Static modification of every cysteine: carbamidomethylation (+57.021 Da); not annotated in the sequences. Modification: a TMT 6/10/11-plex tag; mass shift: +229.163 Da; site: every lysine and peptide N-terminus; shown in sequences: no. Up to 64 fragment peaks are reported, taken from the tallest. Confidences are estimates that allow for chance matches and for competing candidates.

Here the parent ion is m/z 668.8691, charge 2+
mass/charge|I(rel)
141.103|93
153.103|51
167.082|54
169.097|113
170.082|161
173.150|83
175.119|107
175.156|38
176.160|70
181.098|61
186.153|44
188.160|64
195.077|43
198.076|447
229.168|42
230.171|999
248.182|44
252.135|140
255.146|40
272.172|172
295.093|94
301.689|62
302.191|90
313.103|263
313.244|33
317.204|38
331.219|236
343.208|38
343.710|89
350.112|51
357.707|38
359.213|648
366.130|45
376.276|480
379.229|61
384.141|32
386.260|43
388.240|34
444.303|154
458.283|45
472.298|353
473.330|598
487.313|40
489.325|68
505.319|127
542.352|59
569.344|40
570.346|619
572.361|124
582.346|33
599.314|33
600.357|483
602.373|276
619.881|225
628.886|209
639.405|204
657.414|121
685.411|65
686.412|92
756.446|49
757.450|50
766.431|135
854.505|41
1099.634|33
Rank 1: EIQPS[+79.9663]PK
ID confidence: firm
Calculated monoisotopic mass: 1335.7205 Da
Intensity explained: 50%
Backbone bonds with an ion: 5 of 6
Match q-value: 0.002
Organism: Mus musculus
Observed mass: 1335.724 Da
Order taken from the database: P4-S5
Annotated peaks: 230.17 tag ion; 331.22 a1; 359.21 b1; 376.28 y1; 444.30 a2; 472.30 b2; 473.33 y2; 542.35 y3-H3PO4; 572.36 a3; 582.35 b3-H2O; 600.36 b3; 619.88 precursor-H3PO4(2+); 639.41 y4-H3PO4; 766.43 b5-H3PO4

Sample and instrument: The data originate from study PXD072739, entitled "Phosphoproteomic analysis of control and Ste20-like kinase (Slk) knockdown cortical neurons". Taxonomy: Mus musculus. Experimental condition: material: cultured cortical neurons; time: 14-15 days in vitro; medium: Basal Medium Eagle with B-27, FBS, glucose, L-glutamine; extract: phosphopeptide enrichment; mixed conditions: control vector (channels 126-128C) and Slk knockdown shRNA (channels 129N-131). Proteolytic enzyme: trypsin. The peptide ions were fragmented by HCD; the mass spectrometer was Q Exactive.